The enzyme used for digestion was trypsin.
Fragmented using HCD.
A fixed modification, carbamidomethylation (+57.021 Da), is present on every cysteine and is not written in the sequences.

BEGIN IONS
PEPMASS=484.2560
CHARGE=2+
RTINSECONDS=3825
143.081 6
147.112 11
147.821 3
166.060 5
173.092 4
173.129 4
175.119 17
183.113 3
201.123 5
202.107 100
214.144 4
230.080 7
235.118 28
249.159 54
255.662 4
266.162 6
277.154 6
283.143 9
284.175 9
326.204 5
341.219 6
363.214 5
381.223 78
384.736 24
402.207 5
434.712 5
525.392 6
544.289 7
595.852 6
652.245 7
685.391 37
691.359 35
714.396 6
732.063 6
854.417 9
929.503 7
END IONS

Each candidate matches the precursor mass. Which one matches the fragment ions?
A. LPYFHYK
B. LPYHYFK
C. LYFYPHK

(C)

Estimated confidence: almost certain
Assigned peaks:
m/z 381.223: y3
m/z 249.159: a2
m/z 691.359: y5
m/z 147.112: y1
m/z 284.175: y2
m/z 854.417: y6
m/z 544.289: y4
m/z 266.162: y2-H2O
m/z 277.154: b2
m/z 363.214: y3-H2O